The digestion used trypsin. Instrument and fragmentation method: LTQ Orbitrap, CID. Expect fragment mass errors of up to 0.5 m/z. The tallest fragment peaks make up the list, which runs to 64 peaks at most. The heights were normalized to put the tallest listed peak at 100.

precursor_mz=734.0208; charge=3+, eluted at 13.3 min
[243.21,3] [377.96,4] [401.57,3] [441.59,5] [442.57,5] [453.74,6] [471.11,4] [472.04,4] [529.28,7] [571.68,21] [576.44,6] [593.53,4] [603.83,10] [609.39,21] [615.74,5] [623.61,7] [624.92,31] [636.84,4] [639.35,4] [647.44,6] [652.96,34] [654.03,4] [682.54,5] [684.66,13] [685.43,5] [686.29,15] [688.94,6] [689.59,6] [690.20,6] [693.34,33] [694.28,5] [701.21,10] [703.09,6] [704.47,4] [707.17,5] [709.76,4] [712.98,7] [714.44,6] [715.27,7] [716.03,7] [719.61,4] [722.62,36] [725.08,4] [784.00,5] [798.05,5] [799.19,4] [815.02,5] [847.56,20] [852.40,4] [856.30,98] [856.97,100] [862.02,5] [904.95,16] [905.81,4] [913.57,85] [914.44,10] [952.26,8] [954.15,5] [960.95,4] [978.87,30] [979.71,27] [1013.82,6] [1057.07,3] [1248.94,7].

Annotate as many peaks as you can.
529.28,y5
714.44,y7
576.44,y12^2
624.92,y13^2
693.34,y14^2
856.30,y17^2
571.68,y17^3
913.57,y18^2
609.39,y18^3
978.87,y19^2
652.96,y19^3
686.29,y20^3
952.26,b9
639.35,y6-H2O
847.56,y17-H2O^2
471.11,b5-H2O
684.66,y14-H2O^2 or y14-NH3^2

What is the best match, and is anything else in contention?
GSVMNPNDHPHGGGEGKSPIGR
Chance of being right: 0.99